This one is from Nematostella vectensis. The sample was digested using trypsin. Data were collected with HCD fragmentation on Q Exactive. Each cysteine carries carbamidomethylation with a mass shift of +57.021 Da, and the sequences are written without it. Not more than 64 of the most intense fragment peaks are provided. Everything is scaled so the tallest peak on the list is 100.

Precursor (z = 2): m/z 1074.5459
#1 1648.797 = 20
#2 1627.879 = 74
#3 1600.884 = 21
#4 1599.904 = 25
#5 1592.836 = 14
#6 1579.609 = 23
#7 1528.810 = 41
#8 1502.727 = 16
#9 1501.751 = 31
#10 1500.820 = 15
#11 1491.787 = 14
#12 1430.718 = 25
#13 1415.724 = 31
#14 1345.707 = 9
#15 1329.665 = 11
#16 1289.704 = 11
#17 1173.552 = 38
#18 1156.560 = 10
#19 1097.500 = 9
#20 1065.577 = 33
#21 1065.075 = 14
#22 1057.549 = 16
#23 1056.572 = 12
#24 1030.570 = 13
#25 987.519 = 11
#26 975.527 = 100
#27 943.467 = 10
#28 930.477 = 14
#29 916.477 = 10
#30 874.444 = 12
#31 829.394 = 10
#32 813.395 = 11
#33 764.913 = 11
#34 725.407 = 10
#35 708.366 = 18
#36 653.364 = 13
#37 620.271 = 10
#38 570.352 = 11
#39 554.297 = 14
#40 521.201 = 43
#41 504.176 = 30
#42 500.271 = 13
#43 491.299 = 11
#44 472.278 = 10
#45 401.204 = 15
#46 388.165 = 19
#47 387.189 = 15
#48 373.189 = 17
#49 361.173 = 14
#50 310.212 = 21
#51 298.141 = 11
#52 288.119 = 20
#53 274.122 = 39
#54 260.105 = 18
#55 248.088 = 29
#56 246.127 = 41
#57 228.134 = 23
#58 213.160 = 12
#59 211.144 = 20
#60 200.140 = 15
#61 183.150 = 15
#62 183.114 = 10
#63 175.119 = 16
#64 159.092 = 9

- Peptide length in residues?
  21 residues in total.

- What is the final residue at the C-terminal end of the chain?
  Aspartate, D.

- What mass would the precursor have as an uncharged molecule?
  (m/z − 1.00728) × 2 = 2147.077 Da.

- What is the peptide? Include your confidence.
  VSEALFATRPGSGAALVCLND (99%)

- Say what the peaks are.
  975.53 [b9], 1627.88 [b17], 521.20 [y4], 1528.81 [b16], 246.13 [internal-CL-CO], 274.12 [internal-CL], 1173.55 [y12], 1501.75 [y15], 1415.72 [b15], 504.18 [y4-NH3], 248.09 [y2], 1430.72 [y14], 228.13 [internal-LN], 288.12 [internal-SEA], 1648.80 [y16], 388.17 [internal-CLN], 260.11 [internal-VC], 708.37 [b15²⁺], 373.19 [internal-LVC], 200.14 [internal-LN-CO], 401.20 [internal-SEAL], 387.19 [b4], 1500.82 [a16], 361.17 [y3], 500.27 [b5], 213.16 [internal-LV], 764.91 [b16²⁺], 298.14 [b3-H2O], 1329.67 [y13], 620.27 [y5], 472.28 [a5]

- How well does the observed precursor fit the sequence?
  Expected m/z 1074.5413; deviation +4.3 ppm.

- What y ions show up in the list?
  y2, y3, y4, y5, y12, y13, y14, y15 and y16.

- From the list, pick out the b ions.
  b4, b5, b9, b15, b16 and b17.

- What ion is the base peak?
  Ion b9 is the peak at m/z 975.527: the first 9 residues (VSEALFATR), charge 1+.